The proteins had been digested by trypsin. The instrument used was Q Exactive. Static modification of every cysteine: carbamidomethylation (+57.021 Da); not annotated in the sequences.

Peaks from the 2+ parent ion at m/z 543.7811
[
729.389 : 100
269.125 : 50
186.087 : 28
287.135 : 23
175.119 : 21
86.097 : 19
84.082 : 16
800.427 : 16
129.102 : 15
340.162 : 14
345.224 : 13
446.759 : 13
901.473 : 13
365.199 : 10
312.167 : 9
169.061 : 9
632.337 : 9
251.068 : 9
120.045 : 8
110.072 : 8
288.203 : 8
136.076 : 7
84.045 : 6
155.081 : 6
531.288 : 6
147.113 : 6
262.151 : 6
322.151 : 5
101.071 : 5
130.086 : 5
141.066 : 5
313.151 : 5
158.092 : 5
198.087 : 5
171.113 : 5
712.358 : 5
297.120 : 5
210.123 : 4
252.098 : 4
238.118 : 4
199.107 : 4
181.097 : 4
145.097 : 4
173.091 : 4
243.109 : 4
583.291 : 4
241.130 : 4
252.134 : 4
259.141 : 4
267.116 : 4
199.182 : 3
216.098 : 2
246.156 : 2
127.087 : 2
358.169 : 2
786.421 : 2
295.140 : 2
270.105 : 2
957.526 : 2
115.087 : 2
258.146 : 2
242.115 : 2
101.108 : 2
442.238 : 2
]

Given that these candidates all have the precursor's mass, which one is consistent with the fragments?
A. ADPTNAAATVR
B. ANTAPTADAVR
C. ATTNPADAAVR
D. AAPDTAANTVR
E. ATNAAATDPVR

Which one? B, ANTAPTADAVR.

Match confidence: 0.99
What each peak is:
* 175.119 = y1+
* 345.224 = y3+
* 531.288 = y5+
* 632.337 = y6+
* 729.389 = y7+
* 365.199 = y7++
* 800.427 = y8+
* 901.473 = y9+
* 186.087 = b2+
* 287.135 = b3+
* 358.169 = b4+
* 442.238 = y4-H2O+
* 712.358 = y7-NH3+
* 169.061 = b2-NH3+
* 269.125 = b3-H2O+
* 270.105 = b3-NH3+
* 340.162 = b4-H2O+
* 158.092 = a2+
* 259.141 = a3+
* 145.097 = internal TA-CO
* 155.081 = internal TA-H2O
* 171.113 = internal AV
* 173.091 = internal TA
* 181.097 = internal PT-H2O
* 198.087 = internal NT-H2O
* 199.107 = internal PT
* 216.098 = internal NT